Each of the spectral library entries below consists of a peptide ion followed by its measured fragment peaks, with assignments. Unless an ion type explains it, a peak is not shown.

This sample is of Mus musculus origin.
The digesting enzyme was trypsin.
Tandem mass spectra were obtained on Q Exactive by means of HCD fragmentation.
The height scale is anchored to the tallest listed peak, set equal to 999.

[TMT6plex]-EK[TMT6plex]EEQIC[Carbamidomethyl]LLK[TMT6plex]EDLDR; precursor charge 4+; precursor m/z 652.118
112.087=82 (immonium R-NH3)
133.043=38 (immonium C(cam))
158.093=101 (y1-NH3)
175.119=999 (y1)
230.171=572 (cleaved tag)
273.119=50 (y2-NH3)
331.218=63 (a1)
358.740=42 (b2^2)
359.213=150 (b1)
387.206=48 (IC[Carbamidomethyl]L internal)
403.231=451 (y3)
423.261=145 (b3^2)
487.308=40 (K[TMT6plex]E internal)
487.783=246 (b4^2)
518.258=72 (y4)
551.812=407 (b5^2)
602.336=58 (K[TMT6plex]ED internal)
608.353=179 (b6^2)
647.298=52 (y5)
647.615=37 (precursor-H2O^4)
653.724=96 (b10^3)
688.369=175 (b7^2)
695.880=59 (y9^2)
735.080=180 (b12^3)
744.910=71 (b8^2)
811.113=107 (b14^3)
811.446=176 (b14^3 M+1)
816.449=95 (y11^2)
974.555=40 (b4)
1102.616=43 (b5)
Probability: 0.99

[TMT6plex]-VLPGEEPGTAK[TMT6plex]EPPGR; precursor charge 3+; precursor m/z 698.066
102.056=60 (immonium E)
155.082=94 (PG internal)
158.093=48 (y1-NH3)
173.093=27 (TA internal)
175.119=100 (y1)
230.171=999 (cleaved tag)
252.134=20 (PPG internal)
259.093=24 (EE internal)
284.124=78 (PGE internal)
301.244=393 (a1)
312.167=54 (y3-NH3)
329.194=46 (y3)
329.239=783 (b1)
408.236=61 (y4-H2O)
409.219=102 (y4-NH3)
413.167=85 (PGEE internal)
414.329=83 (a2)
426.246=892 (y4)
442.323=537 (b2)
487.309=59 (K[TMT6plex]E internal)
596.397=70 (b4)
619.857=295 (y10^2)
675.372=27 (y11-H2O^2)
684.376=47 (y11^2)
684.428=22 (PGTAK[TMT6plex] internal)
725.443=101 (b5)
769.452=21 (b11^2)
769.952=24 (b11^2 M+1)
813.467=126 (PGTAK[TMT6plex]E internal)
825.935=158 (y14^2)
833.973=111 (b12^2)
854.482=103 (b6)
882.478=60 (y15^2)
1238.706=66 (y10)
Probability: 0.99

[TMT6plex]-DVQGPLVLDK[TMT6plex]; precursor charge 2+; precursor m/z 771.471
101.071=17 (immonium Q)
155.082=19 (GP internal)
183.150=28 (PL-CO internal)
211.144=28 (PL internal)
230.170=748 (cleaved tag)
268.166=28 (GPL internal)
310.212=25 (PLV internal)
345.197=906 (b1)
359.250=30 (y1-NH3)
376.276=999 (y1)
416.271=232 (a2)
444.266=372 (b2)
491.303=177 (y2)
544.330=108 (a3)
572.325=382 (b3)
601.351=20 (a4)
604.387=249 (y3)
629.346=215 (b4)
703.456=107 (y4)
726.399=48 (b5)
762.960=35 (precursor-NH3^2)
811.488=117 (a6)
839.483=191 (b6)
910.557=61 (a7)
913.593=100 (y6)
938.552=139 (b7)
970.615=156 (y7)
1051.635=35 (b8)
1081.651=52 (y8-NH3)
1098.669=17 (y8)
1166.663=97 (b9)
1197.741=40 (y9)
Probability: 0.99

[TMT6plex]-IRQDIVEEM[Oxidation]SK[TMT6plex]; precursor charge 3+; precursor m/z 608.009
101.071=20 (immonium Q)
102.055=70 (immonium E)
230.170=513 (cleaved tag)
250.181=81 (b2^2)
314.209=47 (b3^2)
315.260=22 (a1)
343.254=51 (b1)
363.210=21 (b4-NH3^2)
371.724=999 (b4^2)
376.275=269 (y1)
428.266=135 (b5^2)
463.308=224 (y2)
477.800=110 (b6^2)
482.329=22 (b2-NH3)
499.356=39 (b2)
542.321=205 (b7^2)
546.345=243 (y3-CH4SO)
586.677=332 (precursor-CH4SO^3)
675.387=107 (y4-CH4SO)
725.414=160 (b4-NH3)
742.439=111 (b4)
804.429=89 (y5-CH4SO)
838.498=70 (b5-NH3)
855.524=41 (b5)
903.498=46 (y6-CH4SO)
954.592=21 (b6)
955.595=22 (b6 M+1)
1016.582=51 (y7-CH4SO)
1083.637=48 (b7)
Probability: 0.99

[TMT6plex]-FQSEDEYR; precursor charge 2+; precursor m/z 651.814
102.056=124 (immonium E)
112.088=106 (immonium R-NH3)
120.081=59 (immonium F)
136.076=366 (immonium Y)
157.109=57 (y1-H2O)
158.093=292 (y1-NH3)
175.119=699 (y1)
217.082=27 (SE internal)
230.171=999 (cleaved tag)
245.077=26 (ED internal)
321.154=122 (y2-NH3)
338.183=907 (y2)
349.244=113 (a1)
377.239=210 (b1)
449.215=26 (y3-H2O)
467.226=367 (y3)
477.302=52 (a2)
505.296=172 (b2)
582.255=25 (y4)
592.328=116 (b3)
693.377=57 (a4)
721.379=103 (b4)
836.399=479 (b5)
909.363=58 (y7-NH3)
937.449=57 (a6)
965.442=195 (b6)
Probability: 0.99

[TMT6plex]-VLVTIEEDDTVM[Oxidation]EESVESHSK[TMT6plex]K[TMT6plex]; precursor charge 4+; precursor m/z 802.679
102.056=206 (immonium E)
110.072=244 (immonium H)
199.071=107 (DT-H2O internal)
217.082=107 (DT internal)
230.171=999 (cleaved tag)
241.082=275 (EE-H2O internal)
243.134=103 (IE internal)
259.075=90 (M[Oxidation]E-H2O internal)
259.093=139 (EE internal)
277.086=176 (M[Oxidation]E internal)
301.244=187 (a1)
329.239=415 (b1)
376.276=430 (y1)
410.787=192 (y3^2)
442.323=565 (b2)
479.316=378 (y4^2)
522.833=490 (y5^2)
541.391=658 (b3)
587.354=372 (y6^2)
624.428=613 (b4-H2O)
636.887=229 (y7^2)
642.440=990 (b4)
671.396=99 (y8-H2O^2)
680.404=588 (y8^2)
737.514=291 (b5-H2O)
744.926=263 (y9^2)
745.428=309 (y9^2 M+1)
755.523=483 (b5)
800.439=166 (y10-H2O^2)
809.448=378 (y10^2)
820.568=210 (y3)
850.966=622 (y11-CH4SO^2)
882.965=111 (y11^2)
884.565=553 (b6)
1013.608=158 (b7)
1044.659=100 (y5)
Probability: 0.99